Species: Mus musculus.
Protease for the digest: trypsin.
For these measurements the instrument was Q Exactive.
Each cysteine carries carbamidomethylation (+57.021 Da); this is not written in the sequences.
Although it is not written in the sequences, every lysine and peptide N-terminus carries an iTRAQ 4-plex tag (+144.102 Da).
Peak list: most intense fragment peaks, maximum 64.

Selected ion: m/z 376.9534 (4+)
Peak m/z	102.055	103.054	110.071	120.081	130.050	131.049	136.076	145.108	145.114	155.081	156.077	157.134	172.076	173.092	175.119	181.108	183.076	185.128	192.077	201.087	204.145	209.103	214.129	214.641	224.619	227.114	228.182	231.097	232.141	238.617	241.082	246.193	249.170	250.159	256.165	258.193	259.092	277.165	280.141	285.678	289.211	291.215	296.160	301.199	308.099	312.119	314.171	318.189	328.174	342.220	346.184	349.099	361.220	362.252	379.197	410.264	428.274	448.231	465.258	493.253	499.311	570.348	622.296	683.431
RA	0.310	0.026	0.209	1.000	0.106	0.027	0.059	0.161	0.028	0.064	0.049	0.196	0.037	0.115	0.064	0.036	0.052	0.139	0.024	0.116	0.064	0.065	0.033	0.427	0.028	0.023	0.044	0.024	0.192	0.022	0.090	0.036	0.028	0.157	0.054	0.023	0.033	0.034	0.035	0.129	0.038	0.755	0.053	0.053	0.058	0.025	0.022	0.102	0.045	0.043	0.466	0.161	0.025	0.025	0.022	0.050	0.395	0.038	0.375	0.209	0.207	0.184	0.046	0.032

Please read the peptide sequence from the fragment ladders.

For precursor m/z 376.9534 and charge 4+: neutral mass 1503.784 Da.

In the y series, reading runs from the C-terminus and begins at water plus a proton (19.018):
y1 291.215: +272.197 = K(+144.10)
y2 428.274: +137.059 = H
y3 499.311: +71.037 = A
y4 570.348: +71.037 = A
y5 683.431: +113.083 = L/I
Last y ion to whole peptide (MH+): 821.36 = residues left unassigned

b fragments, read from the N-terminus, starting with one proton (1.007):
b1 232.141: +231.134 = S with the terminal +144.10
b2 346.184: +114.043 = N
b3 493.253: +147.069 = F
b4 622.296: +129.043 = E

Joining the ladders at b 622.296 and y 683.431: 200.07 = a gap, perhaps A + E

Result: SNFE(200.07 Da)LAAHK, incomplete where a mass is shown. L stands for leucine or isoleucine, which have the same mass.

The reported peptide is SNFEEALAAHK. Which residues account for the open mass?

200.07: EA, 200.080 by calculation
Peptide mass: 1503.793 Da (calculated).

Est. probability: 99%
Fragment ions: 291.215 = y1 | 428.274 = y2 | 214.641 = y2^2 | 499.311 = y3 | 250.159 = y3^2 | 570.348 = y4 | 285.678 = y4^2 | 683.431 = y5 | 342.220 = y5^2 | 232.141 = b1 | 346.184 = b2 | 493.253 = b3 | 622.296 = b4 | 410.264 = y2-H2O | 277.165 = y4-NH3^2 | 328.174 = b2-H2O | 204.145 = a1 | 318.189 = a2 | 465.258 = a3 | 157.134 = internal AL-CO | 173.092 = internal EA-CO | 181.108 = internal AH-CO | 183.076 = internal EA-H2O | 185.128 = internal AL | 201.087 = internal EA | 209.103 = internal AH | 231.097 = internal EE-CO | 241.082 = internal EE-H2O | 256.165 = internal ALA | 259.092 = internal EE | 280.141 = internal AAH | 296.160 = internal EAL-H2O | 314.171 = internal EAL | 102.055 = E immonium | 110.071 = H immonium | 120.081 = F immonium | 145.108 = tag ion